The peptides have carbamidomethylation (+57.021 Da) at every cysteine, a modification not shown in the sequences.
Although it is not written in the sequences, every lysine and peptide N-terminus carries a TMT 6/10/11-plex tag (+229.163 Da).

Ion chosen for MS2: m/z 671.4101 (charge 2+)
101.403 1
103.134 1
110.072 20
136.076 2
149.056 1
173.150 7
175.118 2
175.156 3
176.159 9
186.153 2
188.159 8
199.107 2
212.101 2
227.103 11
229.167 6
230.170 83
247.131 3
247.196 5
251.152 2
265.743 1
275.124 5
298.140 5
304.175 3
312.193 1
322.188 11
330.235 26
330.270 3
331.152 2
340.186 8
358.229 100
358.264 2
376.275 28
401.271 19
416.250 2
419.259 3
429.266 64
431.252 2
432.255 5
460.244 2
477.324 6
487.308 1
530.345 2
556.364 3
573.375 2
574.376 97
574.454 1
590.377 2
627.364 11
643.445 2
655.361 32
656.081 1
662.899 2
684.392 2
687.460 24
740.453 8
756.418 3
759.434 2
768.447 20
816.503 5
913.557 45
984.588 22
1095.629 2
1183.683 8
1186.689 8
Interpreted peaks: y1 +K at 376.275 | y2 +T at 477.324 | y3 +P at 574.376 | y4 +L at 687.460 | y5 +E at 816.503 | y6 +P at 913.557 | y7 +A at 984.588 | b1 +Q at 358.229 | b2 +A at 429.266 | b4 +PE at 655.361 | b5 +L at 768.447 | y1-H2O at 358.264 | y3-H2O at 556.364 | a1 at 330.235 | a2 at 401.271 | a4 at 627.364 | a5 at 740.453 | precursor-NH3++ at 662.899 | internal PT at 199.107 | internal PE at 227.103 | internal APE at 298.140 | internal LPT at 312.193 | internal PEL at 340.186 | intact tag at 230.170
Candidates, best first:
* QAPELPTK (prob. 0.99)
Calculated mass: 1340.8069 Da
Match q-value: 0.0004
Source protein: Tyrosine-protein kinase ABL1 (ABL1, P00519)
Termini: one end was not made by the enzyme
Residues the ladder does not order: none

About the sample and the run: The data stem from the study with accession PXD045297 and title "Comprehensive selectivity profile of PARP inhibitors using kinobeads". The sample analysed here came from Homo sapiens. Sample details: material: lysate mix of HEK293, K-562, HepG2 cells and placenta; method: kinobeads pull-down, TMT labelled. Proteins were cut into peptides with trypsin.